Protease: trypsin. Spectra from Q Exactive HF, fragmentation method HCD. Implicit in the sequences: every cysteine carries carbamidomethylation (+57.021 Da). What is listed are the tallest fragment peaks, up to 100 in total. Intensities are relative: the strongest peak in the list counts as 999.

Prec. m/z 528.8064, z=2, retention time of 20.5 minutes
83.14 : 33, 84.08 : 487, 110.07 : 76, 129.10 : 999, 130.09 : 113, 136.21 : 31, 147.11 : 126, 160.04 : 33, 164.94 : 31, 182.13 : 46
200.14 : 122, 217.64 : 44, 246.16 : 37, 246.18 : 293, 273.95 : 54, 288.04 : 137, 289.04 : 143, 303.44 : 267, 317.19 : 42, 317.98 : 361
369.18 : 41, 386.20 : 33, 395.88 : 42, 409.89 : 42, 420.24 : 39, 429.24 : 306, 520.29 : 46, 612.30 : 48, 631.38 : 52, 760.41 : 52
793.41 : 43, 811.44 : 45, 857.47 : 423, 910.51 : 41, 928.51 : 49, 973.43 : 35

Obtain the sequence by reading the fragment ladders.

Precursor neutral mass is 1055.598 Da (m/z 528.8064, charge state 2+).

y-ion ladder, read starting at the C-terminus, from H2O plus a proton (19.018):
y1 147.11: +128.09 = K
y2 246.18: +99.07 = V
y? 631.38: +385.20 = an unassigned stretch
y? 760.41: +129.03 = E
y? 857.47: +97.06 = P
y? 928.51: +71.04 = A
Beyond the last y ion, up to the whole peptide (MH+): 128.10 = K

b ions, from the N-terminus, starting at a proton (1.007):
b2 200.14: +199.13 = a gap (could be A + K, in either order)
b? 811.44: +611.30 = an unassigned stretch
b? 910.51: +99.07 = V
Beyond the last b ion, up to the whole peptide (MH+, less water): 128.08 = K

What the steps support is KAPE[385.20 Da]VK; they leave the rest open.

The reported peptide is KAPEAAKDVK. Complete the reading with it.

Gap 385.20 -> AAKD (385.196)
Total: 1055.598 Da calculated, 1055.598 Da from the precursor.

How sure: confident
Annotation: 147.11 [y1] | 246.18 [y2] | 631.38 [y6] | 760.41 [y7] | 857.47 [y8] | 429.24 [y8 2+] | 928.51 [y9] | 200.14 [b2] | 811.44 [b8] | 910.51 [b9] | 129.10 [y1-H2O] | 130.09 [y1-NH3] | 420.24 [y8-H2O 2+] | 182.13 [b2-H2O] | 793.41 [b8-H2O] | 520.29 [p-NH3 2+] | 369.18 [internal APEA] | 386.20 [internal AAKD] | 612.30 [internal PEAAKD] | 84.08 [K-NH3 immonium]